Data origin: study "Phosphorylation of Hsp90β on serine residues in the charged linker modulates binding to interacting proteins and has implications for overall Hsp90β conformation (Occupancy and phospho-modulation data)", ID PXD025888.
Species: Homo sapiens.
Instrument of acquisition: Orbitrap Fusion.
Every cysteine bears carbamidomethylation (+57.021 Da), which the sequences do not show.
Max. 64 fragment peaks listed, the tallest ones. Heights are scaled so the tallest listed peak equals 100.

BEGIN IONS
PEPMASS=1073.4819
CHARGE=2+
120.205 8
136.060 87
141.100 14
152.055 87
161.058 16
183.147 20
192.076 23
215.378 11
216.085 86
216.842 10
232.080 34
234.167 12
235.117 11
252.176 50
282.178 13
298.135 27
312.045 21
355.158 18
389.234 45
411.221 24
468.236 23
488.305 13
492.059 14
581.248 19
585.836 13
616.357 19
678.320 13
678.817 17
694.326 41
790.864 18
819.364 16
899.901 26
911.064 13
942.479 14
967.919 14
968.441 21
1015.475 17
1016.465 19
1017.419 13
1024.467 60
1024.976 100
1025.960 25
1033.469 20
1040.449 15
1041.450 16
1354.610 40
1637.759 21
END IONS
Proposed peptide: LPAEGPEPEADS(ph)QEQVHPK(+8) 99%
Monoisotopic mass: 2144.9507 Da | Matched intensity: 51% | Bonds covered: 9 of 18 | Protein's organism: Homo sapiens | Neutral mass: 2144.949 Da
Ion assignments:
ion	m/z
y2	252.18
y3	389.23
y4	488.31
y5	616.36
y8	1040.45
b3	282.18
b4	411.22
b5	468.24
b7	694.33
y2-H2O	234.17
y8-H3PO4	942.48
y12-H3PO4	1354.61
y14-H3PO4^2+	790.86
y15-H3PO4	1637.76
y15-H3PO4^2+	819.36
y18-H3PO4^2+	967.92
a2	183.15
precursor-H3PO4^2+	1024.47
internal PAE	298.14
internal PAEG	355.16
internal PAEGPE	581.25
precursor-H3PO4^2+ M+1	1024.98
y8 M+1	1041.45